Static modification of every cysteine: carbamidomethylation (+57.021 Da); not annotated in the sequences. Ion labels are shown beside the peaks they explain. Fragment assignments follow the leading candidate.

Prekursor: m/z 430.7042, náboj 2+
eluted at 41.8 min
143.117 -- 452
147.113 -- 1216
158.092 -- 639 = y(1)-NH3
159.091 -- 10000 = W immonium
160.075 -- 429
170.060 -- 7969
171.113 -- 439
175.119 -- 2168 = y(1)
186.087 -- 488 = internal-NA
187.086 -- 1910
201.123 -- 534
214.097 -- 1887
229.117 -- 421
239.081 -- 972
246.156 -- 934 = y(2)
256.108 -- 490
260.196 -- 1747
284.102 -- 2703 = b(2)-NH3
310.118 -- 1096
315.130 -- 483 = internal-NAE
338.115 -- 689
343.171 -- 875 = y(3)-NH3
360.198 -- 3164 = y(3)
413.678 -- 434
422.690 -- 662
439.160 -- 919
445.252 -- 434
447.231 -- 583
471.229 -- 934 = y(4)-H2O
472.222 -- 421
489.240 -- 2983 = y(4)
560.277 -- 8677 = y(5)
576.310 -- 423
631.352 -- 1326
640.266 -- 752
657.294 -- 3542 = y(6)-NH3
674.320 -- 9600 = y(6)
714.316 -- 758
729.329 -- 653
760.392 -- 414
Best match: WNAENAR - 0.99
PTMs: none
Mass error: +0.2 ppm
Matched intensity: 63%
Bonds covered: 6 of 6
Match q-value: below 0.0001
Source protein: DNA-directed RNA polymerase subunit beta (rpoB, Q6MJ09)
Organism: Bdellovibrio bacteriovorus
Measured neutral mass: 859.394 Da
Residues whose order the peaks leave open: none

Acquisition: Sample conditions: organism: Bdellovibrio bacteriovorus; material: cells; extract: whole cell extract; method: Q Exactive, HCD, 120 min gradient. Protease for the digest: trypsin. Tandem mass spectra were obtained by HCD.